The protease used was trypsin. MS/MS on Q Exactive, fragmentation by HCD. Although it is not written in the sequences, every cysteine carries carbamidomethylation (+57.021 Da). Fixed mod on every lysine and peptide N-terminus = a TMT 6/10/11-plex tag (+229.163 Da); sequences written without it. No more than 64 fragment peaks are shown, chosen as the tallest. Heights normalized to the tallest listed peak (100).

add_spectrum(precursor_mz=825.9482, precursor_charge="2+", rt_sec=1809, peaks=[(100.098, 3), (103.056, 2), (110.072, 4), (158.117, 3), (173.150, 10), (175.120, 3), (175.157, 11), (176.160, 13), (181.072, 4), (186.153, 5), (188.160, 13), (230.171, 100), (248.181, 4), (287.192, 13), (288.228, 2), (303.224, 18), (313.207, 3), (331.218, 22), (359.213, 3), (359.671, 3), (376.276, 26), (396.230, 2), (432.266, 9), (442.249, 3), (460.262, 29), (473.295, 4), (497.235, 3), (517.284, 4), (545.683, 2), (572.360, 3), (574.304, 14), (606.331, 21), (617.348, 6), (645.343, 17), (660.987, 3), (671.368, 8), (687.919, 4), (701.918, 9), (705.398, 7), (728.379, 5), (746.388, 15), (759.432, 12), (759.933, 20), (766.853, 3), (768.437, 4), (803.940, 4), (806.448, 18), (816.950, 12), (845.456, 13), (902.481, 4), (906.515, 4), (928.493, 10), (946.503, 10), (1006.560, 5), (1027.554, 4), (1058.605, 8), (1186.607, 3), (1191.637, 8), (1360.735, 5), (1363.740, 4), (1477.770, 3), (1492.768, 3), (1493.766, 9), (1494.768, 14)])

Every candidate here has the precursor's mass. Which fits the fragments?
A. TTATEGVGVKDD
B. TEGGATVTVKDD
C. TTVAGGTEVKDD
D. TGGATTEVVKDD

Option B: TEGGATVTVKDD. Matched b and y ions per candidate: 7 for A, 15 for B, 7 for C and 7 for D.

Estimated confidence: fairly confident
Peak annotations:
  606.331 y3
  705.398 y4
  806.448 y5
  1006.560 y7
  1191.637 y10
  331.218 b1
  460.262 b2
  517.284 b3
  574.304 b4
  645.343 b5
  746.388 b6
  845.456 b7
  946.503 b8
  701.918 b10^2+
  759.432 b11^2+
  442.249 b2-18
  728.379 b6-18
  928.493 b8-18
  1027.554 b9-18
  303.224 a1
  432.266 a2
  617.348 a5
  816.950 precursor-18^2+
  473.295 int. KD
  572.360 int. VKD
  230.171 tag ion
  759.933 b11^2+ iso1